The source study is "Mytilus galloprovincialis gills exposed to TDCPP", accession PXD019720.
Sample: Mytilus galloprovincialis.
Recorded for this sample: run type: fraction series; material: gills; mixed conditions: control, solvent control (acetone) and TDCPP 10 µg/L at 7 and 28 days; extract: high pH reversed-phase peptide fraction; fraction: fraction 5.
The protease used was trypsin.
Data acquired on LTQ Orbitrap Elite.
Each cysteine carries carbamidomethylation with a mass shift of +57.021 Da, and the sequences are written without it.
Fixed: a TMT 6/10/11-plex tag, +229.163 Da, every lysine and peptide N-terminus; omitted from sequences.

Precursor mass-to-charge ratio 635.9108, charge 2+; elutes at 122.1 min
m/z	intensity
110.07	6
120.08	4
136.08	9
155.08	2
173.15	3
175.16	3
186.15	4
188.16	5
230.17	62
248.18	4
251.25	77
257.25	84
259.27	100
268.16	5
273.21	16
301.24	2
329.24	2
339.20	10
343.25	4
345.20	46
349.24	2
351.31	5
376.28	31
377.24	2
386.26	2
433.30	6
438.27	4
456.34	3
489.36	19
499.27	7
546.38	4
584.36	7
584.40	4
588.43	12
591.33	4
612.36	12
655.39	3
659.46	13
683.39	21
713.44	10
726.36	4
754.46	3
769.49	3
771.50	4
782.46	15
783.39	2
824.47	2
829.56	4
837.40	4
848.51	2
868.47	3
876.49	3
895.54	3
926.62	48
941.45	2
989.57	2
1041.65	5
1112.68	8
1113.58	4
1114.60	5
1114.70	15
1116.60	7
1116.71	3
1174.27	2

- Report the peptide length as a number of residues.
  8 amino acid residues.

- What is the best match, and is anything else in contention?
  DPGLAVLK
Estimated confidence: very strong, 99%

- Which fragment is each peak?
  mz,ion
230.17,intact tag
268.16,int PGL
339.20,int PGLA
345.20,b1
376.28,y1
438.27,int PGLAV
489.36,y2
499.27,b3
584.36,a4
588.43,y3
612.36,b4
655.39,a5
659.46,y4
683.39,b5
754.46,a6
782.46,b6
829.56,y6
895.54,b7
926.62,y7

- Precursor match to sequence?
  Calculated m/z 635.9104 implies an error of +0.7 ppm.